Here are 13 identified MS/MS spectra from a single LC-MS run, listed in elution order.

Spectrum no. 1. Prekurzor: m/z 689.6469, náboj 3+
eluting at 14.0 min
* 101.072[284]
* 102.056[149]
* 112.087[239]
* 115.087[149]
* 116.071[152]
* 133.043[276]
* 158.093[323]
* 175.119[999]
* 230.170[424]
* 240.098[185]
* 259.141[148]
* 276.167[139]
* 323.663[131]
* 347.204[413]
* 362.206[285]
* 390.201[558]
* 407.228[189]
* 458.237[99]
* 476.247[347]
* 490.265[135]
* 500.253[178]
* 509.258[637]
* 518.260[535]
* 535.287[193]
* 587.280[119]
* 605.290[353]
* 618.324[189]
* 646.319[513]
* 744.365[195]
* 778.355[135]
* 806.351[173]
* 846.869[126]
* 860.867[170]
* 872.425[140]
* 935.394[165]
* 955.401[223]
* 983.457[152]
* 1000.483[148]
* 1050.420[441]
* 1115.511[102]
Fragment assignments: immonium Q (101.072) | immonium E (102.056) | immonium R-NH3 (112.087) | immonium C(cam) (133.043) | y1-NH3 (158.093) | y1 (175.119) | cleaved tag (230.170) | y2-NH3 (259.141) | y2 (276.167) | y3 (347.204) | a1 (362.206) | b1 (390.201) | y4-H2O (458.237) | y4 (476.247) | a2 (490.265) | b2-H2O (500.253) | y8^2+ (509.258) | b2 (518.260) | y5-H2O (587.280) | y5 (605.290) | a3 (618.324) | b3 (646.319) | y6-NH3 (744.365) | a4 (778.355) | b4 (806.351) | b11^2+ (860.867) | y7-NH3 (872.425) | b5 (935.394) | y8-NH3 (1000.483) | b6 (1050.420) | y9-NH3 (1115.511)
Candidates:
1. (tmt)-C(cam)QQC(cam)EDQQREEATR	99%

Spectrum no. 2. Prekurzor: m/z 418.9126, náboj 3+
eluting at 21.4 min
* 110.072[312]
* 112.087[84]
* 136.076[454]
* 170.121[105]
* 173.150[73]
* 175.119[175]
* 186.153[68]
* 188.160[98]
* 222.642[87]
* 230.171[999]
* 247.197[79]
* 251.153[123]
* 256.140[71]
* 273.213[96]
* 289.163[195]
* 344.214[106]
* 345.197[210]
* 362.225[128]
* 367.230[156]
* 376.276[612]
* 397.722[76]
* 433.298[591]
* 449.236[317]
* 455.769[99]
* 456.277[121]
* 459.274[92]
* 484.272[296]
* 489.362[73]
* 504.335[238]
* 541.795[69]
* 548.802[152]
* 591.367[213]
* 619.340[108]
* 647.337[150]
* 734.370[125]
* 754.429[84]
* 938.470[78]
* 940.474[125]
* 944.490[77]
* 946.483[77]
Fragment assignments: immonium R-NH3 (112.087) | immonium Y (136.076) | cleaved tag (230.171) | b2^2+ (251.153) | b1 (345.197) | y1 (376.276) | y2 (433.298) | y6^2+ (455.769) | b2-NH3 (484.272) | y3 (504.335) | y4 (591.367) | b3-NH3 (647.337) | b4-NH3 (734.370) | y5 (754.429)
Candidates:
1. (tmt)-DRYSAGK(tmt)	99%

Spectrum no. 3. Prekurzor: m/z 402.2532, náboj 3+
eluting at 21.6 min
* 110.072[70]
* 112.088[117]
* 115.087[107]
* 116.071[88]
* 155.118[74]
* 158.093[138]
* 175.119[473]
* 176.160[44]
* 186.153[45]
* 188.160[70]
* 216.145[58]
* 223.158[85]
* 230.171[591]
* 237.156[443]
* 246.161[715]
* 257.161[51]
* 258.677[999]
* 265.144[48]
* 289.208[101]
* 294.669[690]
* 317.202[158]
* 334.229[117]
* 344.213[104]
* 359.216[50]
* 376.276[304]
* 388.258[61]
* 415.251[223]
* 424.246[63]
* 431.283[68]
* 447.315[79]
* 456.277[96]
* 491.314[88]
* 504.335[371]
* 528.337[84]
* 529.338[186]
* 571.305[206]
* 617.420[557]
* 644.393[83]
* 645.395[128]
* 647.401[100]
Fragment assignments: immonium R-NH3 (112.088) | cleaved tag (230.171) | b2^2+ (237.156) | a1 (289.208) | b3^2+ (294.669) | b1 (317.202) | y1 (376.276) | y2 (447.315) | b2-NH3 (456.277) | y3 (504.335) | b3-NH3 (571.305) | y4 (617.420)
Candidates:
1. (tmt)-SRDIGAK(tmt)	99%

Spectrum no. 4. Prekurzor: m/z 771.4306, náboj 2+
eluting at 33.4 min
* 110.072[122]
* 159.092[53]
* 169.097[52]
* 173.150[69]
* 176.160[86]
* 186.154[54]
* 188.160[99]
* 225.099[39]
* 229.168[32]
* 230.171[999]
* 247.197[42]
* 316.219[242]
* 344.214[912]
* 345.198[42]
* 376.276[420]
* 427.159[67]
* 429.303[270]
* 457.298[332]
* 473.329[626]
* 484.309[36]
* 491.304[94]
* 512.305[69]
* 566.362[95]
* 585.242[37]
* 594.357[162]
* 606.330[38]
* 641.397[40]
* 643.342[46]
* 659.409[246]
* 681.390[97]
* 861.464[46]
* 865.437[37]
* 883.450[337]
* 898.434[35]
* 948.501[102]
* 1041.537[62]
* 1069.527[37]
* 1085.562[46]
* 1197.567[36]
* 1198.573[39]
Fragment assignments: immonium H (110.072) | immonium W (159.092) | int(HS) (225.099) | cleaved tag (230.171) | a1 (316.219) | b1 (344.214) | y1 (376.276) | int(HSSD) (427.159) | a2 (429.303) | b2 (457.298) | y2 (473.329) | a3 (566.362) | b3 (594.357) | y3-H2O (641.397) | y3 (659.409) | b4 (681.390) | y5 (861.464) | b6-H2O (865.437) | b6 (883.450) | y6 (948.501) | a7 (1041.537) | b7 (1069.527) | y7 (1085.562)
Candidates:
1. (tmt)-NIHSSDWPK(tmt)	99%

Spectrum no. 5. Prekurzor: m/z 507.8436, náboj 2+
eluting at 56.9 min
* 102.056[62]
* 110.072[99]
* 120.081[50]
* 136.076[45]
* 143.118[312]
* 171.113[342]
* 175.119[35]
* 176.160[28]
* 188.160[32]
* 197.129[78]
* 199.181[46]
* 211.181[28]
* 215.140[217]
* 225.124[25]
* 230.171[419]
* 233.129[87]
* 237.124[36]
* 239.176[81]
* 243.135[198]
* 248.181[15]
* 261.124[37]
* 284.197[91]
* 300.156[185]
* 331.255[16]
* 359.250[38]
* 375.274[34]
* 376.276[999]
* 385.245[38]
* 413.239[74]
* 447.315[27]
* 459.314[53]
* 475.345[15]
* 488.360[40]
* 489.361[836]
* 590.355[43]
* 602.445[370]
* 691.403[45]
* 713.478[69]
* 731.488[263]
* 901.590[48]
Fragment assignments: int(LG-CO) (143.118) | int(LG) (171.113) | a2 (215.140) | b2-H2O (225.124) | cleaved tag (230.171) | b2 (243.135) | int(LGI) (284.197) | y1-NH3 (359.250) | y1 (376.276) | a4 (385.245) | b4 (413.239) | y2 (489.361) | y3 (602.445)
Candidates:
1. (ac)-TVLGILK(tmt)	85%
2. (ac)-TVGLILK(tmt)	10%
Two adjacent residues could be the other way round.

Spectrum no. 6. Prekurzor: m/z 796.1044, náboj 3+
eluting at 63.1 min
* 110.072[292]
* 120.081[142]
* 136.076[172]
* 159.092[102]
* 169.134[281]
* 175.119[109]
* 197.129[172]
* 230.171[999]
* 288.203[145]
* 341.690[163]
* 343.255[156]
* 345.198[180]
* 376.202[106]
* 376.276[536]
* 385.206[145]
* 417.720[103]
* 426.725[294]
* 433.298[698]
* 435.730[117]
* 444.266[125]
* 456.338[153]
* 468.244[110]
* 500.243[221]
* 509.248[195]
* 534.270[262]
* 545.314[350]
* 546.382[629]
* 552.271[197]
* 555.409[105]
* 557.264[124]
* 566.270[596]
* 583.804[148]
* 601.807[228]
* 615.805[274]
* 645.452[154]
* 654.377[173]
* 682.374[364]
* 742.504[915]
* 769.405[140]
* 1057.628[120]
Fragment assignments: immonium H (110.072) | immonium W (159.092) | int(PV-CO) (169.134) | int(PV) (197.129) | cleaved tag (230.171) | b4^2+ (341.690) | b1 (345.198) | b5-H2O^2+ (376.202) | y1 (376.276) | b5^2+ (385.206) | b6-H2O^2+ (426.725) | y2 (433.298) | b6^2+ (435.730) | b2 (444.266) | b7-H2O^2+ (500.243) | b7^2+ (509.248) | b3 (545.314) | y3 (546.382) | b8-H2O^2+ (557.264) | b8^2+ (566.270) | b9^2+ (615.805) | y4 (645.452) | a4 (654.377) | b4 (682.374) | y5 (742.504) | b5 (769.405) | y7 (1057.628)
Candidates:
1. (tmt)-DVTHSTM(ox)NVVWEPVLGK(tmt)	99%

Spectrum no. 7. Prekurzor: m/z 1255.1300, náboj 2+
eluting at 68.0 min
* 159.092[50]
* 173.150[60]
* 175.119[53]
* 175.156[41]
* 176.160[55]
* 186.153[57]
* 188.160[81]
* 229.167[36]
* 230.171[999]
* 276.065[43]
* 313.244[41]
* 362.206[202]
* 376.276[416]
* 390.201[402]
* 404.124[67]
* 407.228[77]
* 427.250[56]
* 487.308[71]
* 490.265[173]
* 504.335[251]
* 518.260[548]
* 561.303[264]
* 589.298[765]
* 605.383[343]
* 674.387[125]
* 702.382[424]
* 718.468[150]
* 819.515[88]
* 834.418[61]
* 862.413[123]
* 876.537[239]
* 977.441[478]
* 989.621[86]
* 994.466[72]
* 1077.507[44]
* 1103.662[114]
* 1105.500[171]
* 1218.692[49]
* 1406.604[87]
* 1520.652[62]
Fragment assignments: immonium W (159.092) | cleaved tag (230.171) | int(C(cam)D) (276.065) | a1 (362.206) | y1 (376.276) | b1 (390.201) | int(C(cam)DQ) (404.124) | y2-NH3 (487.308) | a2 (490.265) | y2 (504.335) | b2 (518.260) | a3 (561.303) | b3 (589.298) | y3 (605.383) | a4 (674.387) | b4 (702.382) | y4 (718.468) | y5 (819.515) | a5 (834.418) | b5 (862.413) | y6 (876.537) | b6 (977.441) | y7 (989.621) | a7 (1077.507) | y8 (1103.662) | b7 (1105.500) | y9 (1218.692) | b9 (1406.604) | b10 (1520.652)
Candidates:
1. (tmt)-C(cam)QAIC(cam)DQWDNLGTLTQK(tmt)	90%

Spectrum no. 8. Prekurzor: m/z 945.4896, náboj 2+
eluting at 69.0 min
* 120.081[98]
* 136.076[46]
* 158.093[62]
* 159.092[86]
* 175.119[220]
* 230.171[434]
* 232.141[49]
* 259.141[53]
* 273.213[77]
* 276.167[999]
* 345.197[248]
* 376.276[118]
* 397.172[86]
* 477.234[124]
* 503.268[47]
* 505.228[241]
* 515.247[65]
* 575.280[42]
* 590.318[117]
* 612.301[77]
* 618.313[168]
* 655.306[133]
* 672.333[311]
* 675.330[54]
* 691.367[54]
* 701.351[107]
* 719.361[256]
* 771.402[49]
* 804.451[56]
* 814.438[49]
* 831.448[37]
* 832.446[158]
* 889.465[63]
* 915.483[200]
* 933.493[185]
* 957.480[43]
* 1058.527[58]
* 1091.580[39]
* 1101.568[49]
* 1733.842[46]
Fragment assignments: y1-NH3 (158.093) | immonium W (159.092) | y1 (175.119) | cleaved tag (230.171) | y2-NH3 (259.141) | y2 (276.167) | b1 (345.197) | int(PPSD) (397.172) | a2 (477.234) | b2 (505.228) | y5 (575.280) | a3 (590.318) | b3 (618.313) | y6-NH3 (655.306) | y6 (672.333) | a4 (691.367) | b4-H2O (701.351) | b4 (719.361) | y7 (771.402) | a5 (804.451) | b5-H2O (814.438) | b5 (832.446) | b6-H2O (915.483) | b6 (933.493) | y8 (957.480) | y9 (1058.527) | b7-H2O (1101.568)
Candidates:
1. (tmt)-DC(cam)LTLTWVPPSDTR	99%

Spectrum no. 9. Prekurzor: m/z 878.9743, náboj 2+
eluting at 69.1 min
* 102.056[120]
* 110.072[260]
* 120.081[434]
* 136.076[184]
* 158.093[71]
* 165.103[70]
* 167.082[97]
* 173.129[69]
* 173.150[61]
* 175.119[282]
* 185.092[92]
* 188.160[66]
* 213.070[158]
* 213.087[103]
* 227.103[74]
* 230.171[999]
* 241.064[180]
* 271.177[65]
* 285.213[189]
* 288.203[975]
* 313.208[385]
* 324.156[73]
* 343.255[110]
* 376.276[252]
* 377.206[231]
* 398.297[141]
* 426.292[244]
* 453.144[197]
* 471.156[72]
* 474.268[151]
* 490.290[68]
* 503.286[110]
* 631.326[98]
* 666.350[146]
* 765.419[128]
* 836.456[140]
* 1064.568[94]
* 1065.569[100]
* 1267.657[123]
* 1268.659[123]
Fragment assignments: immonium E (102.056) | y1-NH3 (158.093) | y1 (175.119) | cleaved tag (230.171) | y2-NH3 (271.177) | y2 (288.203) | int(PPE) (324.156) | b1 (377.206) | b2-CH4SO (426.292) | y4 (474.268) | b2 (490.290) | y11 (1267.657) | y11 M+1 (1268.659)
Candidates:
1. (tmt)-M(ox)LPPEIELDADLR	90%

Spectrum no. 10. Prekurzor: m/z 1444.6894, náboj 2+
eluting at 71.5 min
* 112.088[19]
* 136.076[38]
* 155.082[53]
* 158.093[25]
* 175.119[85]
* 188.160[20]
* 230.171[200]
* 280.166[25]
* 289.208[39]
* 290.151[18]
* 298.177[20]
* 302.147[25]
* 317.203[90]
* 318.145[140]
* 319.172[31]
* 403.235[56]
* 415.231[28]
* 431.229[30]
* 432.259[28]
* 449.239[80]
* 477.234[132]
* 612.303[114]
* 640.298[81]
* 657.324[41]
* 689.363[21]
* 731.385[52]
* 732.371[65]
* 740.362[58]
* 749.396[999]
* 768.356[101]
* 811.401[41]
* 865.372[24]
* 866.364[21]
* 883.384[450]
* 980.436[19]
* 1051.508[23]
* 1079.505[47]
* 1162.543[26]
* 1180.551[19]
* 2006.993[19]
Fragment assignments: immonium R-NH3 (112.088) | immonium Y (136.076) | int(PG) (155.082) | y1-NH3 (158.093) | y1 (175.119) | cleaved tag (230.171) | int(PVT-H2O) (280.166) | a1 (289.208) | int(PVT) (298.177) | y3-NH3 (302.147) | b1 (317.203) | int(PGY) (318.145) | y3 (319.172) | y4-NH3 (415.231) | int(PGYI) (431.229) | y4 (432.259) | a2 (449.239) | b2 (477.234) | a3 (612.303) | b3 (640.298) | y7-H2O (731.385) | y7-NH3 (732.371) | a4 (740.362) | y7 (749.396) | b4 (768.356) | b5-H2O (865.372) | b5-NH3 (866.364) | b5 (883.384) | b6 (980.436) | a7 (1051.508) | b7 (1079.505) | b8-H2O (1162.543) | b8 (1180.551)
Candidates:
1. (tmt)-SC(cam)YQDPVTLQLAC(cam)VC(cam)DPGYIGSR	99%

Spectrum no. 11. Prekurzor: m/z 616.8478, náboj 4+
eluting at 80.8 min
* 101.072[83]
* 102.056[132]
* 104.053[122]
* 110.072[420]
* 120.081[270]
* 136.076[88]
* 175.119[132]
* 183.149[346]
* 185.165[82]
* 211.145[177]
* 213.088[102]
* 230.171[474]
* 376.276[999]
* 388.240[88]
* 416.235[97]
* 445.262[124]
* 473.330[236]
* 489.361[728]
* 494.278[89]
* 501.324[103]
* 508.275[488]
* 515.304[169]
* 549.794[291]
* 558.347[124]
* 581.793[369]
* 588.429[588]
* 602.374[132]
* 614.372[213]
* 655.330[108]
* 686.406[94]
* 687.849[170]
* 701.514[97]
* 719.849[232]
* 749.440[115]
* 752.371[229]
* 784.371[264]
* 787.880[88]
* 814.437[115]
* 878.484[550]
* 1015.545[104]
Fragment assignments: immonium E (102.056) | immonium M (104.053) | immonium H (110.072) | immonium F (120.081) | int(PI-CO) (183.149) | int(PI) (211.145) | cleaved tag (230.171) | y1 (376.276) | b2 (388.240) | a3 (473.330) | y2 (489.361) | b3 (501.324) | b7^2+ (508.275) | b8^2+ (581.793) | y3 (588.429) | b4 (602.374) | b9^2+ (655.330) | y4 (701.514) | b10^2+ (719.849) | b5 (749.440) | b11^2+ (784.371) | b6 (878.484) | b7 (1015.545)
Candidates:
1. (tmt)-ASITFEHM(ox)FEEVPIVIK(tmt)	99%

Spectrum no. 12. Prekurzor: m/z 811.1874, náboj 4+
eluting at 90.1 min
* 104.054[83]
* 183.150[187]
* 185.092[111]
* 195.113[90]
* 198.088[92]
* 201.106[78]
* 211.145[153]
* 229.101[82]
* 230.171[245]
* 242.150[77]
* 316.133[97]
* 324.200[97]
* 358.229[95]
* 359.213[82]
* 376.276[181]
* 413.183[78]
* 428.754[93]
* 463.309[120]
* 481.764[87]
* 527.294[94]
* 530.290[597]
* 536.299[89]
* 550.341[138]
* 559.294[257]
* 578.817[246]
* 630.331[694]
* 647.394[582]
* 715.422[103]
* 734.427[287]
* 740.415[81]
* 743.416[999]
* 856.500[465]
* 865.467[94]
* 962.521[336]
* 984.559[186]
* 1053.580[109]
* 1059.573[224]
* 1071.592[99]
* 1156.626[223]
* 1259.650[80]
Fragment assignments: immonium M (104.054) | int(PI-CO) (183.150) | int(SP) (185.092) | int(PP) (195.113) | int(PM-CO) (201.106) | int(PI) (211.145) | int(PM) (229.101) | cleaved tag (230.171) | int(LQ) (242.150) | int(PMS) (316.133) | y4^2+ (324.200) | b1 (359.213) | y1 (376.276) | int(PPMS) (413.183) | y2 (463.309) | y7^2+ (481.764) | y8^2+ (530.290) | y3 (550.341) | b3 (559.294) | y9^2+ (578.817) | b4 (630.331) | y4 (647.394) | a5 (715.422) | y5 (734.427) | b5 (743.416) | b6 (856.500) | y6 (865.467) | y7 (962.521) | b7 (984.559) | b8-H2O (1053.580) | y8 (1059.573) | b8 (1071.592) | y9 (1156.626) | b10 (1259.650)
Candidates:
1. (tmt)-EAEALLQSMGLTTDSPIVPPPMSPSSK(tmt)	99%

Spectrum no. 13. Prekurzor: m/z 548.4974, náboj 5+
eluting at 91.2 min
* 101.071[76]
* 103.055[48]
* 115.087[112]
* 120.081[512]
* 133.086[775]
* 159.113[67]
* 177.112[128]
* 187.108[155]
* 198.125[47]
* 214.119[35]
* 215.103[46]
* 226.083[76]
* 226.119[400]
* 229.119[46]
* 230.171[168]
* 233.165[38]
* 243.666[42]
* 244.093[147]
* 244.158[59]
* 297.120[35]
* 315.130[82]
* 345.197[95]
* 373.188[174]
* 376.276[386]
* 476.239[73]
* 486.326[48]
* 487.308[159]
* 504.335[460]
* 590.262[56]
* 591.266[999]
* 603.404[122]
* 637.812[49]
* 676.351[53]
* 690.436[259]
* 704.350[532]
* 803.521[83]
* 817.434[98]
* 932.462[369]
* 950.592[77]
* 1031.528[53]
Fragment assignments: immonium Q (101.071) | immonium F (120.081) | int(SV-CO) (159.113) | int(SV) (187.108) | int(PQ-CO) (198.125) | int(VN) (214.119) | int(DV) (215.103) | int(NE-H2O) (226.083) | int(PQ) (226.119) | int(DL) (229.119) | cleaved tag (230.171) | int(NE) (244.093) | y2-NH3^2+ (244.158) | int(NEA-H2O) (297.120) | int(NEA) (315.130) | b1 (345.197) | int(PQF) (373.188) | y1 (376.276) | b2 (476.239) | y2-H2O (486.326) | y2-NH3 (487.308) | y2 (504.335) | b3 (591.266) | y3 (603.404) | a4 (676.351) | y4 (690.436) | b4 (704.350) | y5 (803.521) | b5 (817.434) | b6 (932.462) | y6 (950.592) | b7 (1031.528)
Candidates:
1. (tmt)-DMDLIDVNEAFAPQFLSVQK(tmt)	99%

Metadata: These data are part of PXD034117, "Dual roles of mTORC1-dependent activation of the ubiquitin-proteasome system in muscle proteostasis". The sample was sourced from Mus musculus. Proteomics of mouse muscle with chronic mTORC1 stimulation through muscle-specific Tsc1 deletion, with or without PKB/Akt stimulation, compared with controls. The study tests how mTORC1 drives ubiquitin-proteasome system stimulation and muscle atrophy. Experimental condition: material: skeletal muscle. Protease for the digest: trypsin. The measurements were made on Q Exactive HF.